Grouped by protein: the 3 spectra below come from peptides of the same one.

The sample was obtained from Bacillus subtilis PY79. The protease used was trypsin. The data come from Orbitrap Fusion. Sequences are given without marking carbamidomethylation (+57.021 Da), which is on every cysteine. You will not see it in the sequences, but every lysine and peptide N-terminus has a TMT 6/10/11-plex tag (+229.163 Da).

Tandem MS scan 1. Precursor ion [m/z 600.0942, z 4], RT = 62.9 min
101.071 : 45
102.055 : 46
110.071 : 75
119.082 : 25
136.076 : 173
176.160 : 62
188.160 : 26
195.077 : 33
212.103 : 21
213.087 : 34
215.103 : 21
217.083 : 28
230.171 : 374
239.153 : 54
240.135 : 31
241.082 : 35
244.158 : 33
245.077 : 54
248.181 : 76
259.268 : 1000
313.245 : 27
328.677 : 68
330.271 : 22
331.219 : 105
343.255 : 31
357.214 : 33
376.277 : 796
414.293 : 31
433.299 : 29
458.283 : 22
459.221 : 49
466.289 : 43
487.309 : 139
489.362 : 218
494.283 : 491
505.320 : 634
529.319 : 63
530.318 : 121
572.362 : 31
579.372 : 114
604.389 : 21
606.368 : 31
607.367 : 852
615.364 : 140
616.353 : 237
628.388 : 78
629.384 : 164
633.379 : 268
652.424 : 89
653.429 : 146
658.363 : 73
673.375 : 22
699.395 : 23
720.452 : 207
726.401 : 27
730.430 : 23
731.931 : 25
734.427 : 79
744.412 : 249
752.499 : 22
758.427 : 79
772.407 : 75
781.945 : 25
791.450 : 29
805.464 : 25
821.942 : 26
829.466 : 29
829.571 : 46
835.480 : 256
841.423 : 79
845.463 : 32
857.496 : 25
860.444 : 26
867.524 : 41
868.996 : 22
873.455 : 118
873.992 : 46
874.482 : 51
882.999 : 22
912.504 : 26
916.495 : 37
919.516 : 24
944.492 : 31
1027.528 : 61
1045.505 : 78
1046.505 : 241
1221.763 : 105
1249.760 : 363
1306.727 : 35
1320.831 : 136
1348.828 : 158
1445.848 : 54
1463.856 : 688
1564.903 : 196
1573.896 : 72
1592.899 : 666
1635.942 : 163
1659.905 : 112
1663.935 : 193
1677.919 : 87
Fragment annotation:
101.071,Imm-Q
102.055,Imm-E
136.076,Imm-Y
215.103,int. VD
217.083,int. DE-CO
230.171,cleaved tag
244.158,y2-H2O++
245.077,int. DE
331.219,b1
376.277,y1
466.289,a2
487.309,y2-H2O
494.283,b2
505.320,y2
530.318,int. N(+0.98)GK
572.362,int. KVD
579.372,a3
607.367,b3
615.364,y3-H2O
616.353,y3-NH3
629.384,int. N(+0.98)GKV
633.379,y3
720.452,b4
734.427,y4
781.945,y10++
805.464,y5
835.480,b5
873.992,b12-H2O++
874.482,b6-H2O
882.999,b12++
916.495,y6-H2O
1221.763,a7
1249.760,b7
1320.831,a8
1348.828,b8
1445.848,b9-H2O
1463.856,b9
1564.903,a10
1592.899,b10
1635.942,a11
1659.905,y11-H2O
1663.935,b11
1677.919,y11
Best match: TYLIN(+0.98)GKVDEATQEK
Probability: 99%

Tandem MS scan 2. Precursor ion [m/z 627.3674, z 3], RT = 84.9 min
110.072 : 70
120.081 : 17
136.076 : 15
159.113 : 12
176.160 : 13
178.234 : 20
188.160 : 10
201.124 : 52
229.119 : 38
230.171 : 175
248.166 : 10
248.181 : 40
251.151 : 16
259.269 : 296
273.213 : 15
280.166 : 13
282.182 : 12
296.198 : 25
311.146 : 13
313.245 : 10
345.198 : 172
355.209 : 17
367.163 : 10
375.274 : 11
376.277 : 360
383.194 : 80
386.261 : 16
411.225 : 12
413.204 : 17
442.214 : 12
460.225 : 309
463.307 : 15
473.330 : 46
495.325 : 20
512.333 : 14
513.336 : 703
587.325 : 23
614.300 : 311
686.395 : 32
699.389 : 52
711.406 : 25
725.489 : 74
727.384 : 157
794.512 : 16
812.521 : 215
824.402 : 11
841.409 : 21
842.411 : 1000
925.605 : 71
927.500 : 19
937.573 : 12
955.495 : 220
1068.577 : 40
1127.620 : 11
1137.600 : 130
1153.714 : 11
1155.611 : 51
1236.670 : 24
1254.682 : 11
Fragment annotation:
110.072,Imm-H
201.124,int. LS
229.119,int. ID
230.171,cleaved tag
251.151,int. IH
345.198,b1
376.277,y1
383.194,int. DPGI
442.214,b2-H2O
460.225,b2
463.307,y6++
495.325,y2-H2O
513.336,y2
614.300,b4
699.389,a5
725.489,y4
727.384,b5
794.512,y5-H2O
812.521,y5
824.402,b6-H2O
842.411,b6
925.605,y6
927.500,a7
955.495,b7
1068.577,b8
1127.620,a9
1137.600,b9-H2O
1153.714,y8
1155.611,b9
1236.670,b10-H2O
1254.682,b10
Best match: N(+0.98)DPGIDILSVIHK
Probability: 99%

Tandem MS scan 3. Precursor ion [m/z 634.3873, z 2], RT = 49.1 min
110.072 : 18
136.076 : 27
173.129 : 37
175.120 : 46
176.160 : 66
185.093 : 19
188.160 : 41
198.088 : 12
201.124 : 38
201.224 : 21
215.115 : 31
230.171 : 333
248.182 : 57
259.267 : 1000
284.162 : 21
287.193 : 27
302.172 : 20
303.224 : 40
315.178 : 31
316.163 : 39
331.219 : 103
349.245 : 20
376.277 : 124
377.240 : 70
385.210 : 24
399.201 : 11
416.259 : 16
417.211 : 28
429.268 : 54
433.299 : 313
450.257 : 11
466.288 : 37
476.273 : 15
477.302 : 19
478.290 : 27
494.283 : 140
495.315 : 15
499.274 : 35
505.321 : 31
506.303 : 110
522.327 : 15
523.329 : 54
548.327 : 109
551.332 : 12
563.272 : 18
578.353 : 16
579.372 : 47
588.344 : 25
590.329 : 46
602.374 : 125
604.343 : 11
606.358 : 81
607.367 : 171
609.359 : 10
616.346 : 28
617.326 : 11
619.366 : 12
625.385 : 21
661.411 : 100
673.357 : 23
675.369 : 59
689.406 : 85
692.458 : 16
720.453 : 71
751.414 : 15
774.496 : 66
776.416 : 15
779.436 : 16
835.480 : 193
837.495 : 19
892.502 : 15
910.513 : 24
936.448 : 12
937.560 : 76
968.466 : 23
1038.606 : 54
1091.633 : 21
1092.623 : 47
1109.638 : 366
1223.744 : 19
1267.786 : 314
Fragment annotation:
136.076,Imm-Y
230.171,cleaved tag
303.224,a1
331.219,b1
376.277,y1
433.299,y2
466.288,a2
476.273,b2-H2O
494.283,b2
548.327,y3
579.372,a3
607.367,b3
625.385,precursor-H2O++
661.411,y4
692.458,a4
720.453,b4
774.496,y5
835.480,b5
892.502,b6
937.560,y6
Best match: TYLIN(+0.98)GK
Probability: 99%

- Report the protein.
  Ribonuclease R (rnr, O32231).

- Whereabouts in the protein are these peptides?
  NDPGIDILSVIHK (206-218), TYLINGK (574-580), TYLINGKVDEATQEK (574-588).

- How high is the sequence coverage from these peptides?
  4% of the protein: 28 of 779 residues.